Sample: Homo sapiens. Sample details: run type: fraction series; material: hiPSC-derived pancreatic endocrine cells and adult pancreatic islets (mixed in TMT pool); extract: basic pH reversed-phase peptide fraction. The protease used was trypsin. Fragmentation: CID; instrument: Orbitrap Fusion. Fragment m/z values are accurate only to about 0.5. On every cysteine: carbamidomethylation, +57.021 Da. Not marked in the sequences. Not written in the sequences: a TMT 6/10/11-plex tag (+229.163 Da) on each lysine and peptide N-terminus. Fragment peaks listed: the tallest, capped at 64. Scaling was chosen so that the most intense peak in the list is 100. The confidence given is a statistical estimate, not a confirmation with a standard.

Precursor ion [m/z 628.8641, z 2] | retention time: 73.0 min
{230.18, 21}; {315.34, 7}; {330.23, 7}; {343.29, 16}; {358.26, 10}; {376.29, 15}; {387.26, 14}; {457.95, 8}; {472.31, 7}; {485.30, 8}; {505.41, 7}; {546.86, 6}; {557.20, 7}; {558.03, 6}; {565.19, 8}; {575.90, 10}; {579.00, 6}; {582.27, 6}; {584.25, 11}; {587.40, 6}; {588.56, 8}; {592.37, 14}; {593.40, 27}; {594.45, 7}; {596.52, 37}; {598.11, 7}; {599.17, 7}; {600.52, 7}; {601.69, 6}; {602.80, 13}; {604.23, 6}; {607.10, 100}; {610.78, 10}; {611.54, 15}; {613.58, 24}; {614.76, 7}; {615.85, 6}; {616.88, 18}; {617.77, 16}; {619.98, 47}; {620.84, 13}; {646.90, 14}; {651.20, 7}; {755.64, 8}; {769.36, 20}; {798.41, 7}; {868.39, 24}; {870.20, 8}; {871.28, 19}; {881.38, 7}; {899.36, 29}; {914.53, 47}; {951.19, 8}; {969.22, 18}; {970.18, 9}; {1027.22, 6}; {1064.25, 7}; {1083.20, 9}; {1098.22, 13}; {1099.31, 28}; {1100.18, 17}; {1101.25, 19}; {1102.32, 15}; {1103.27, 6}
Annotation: y5 = 651.20 | y6 = 798.41 | y7 = 899.36 | b1 = 358.26 | b4 = 769.36 | b5 = 868.39 | y7-H2O = 881.38 | a1 = 330.23 | parent-H2O²⁺ = 619.98
Match: QTFYVTLR
Reliability: 0.99
PTMs: only the fixed ones
Calculated mass: 1255.7128 Da
Matched intensity: 17%
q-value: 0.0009
Source protein: Transmembrane protein 186 (TMEM186, Q96B77)
Organism: Homo sapiens
Measured neutral mass: 1255.714 Da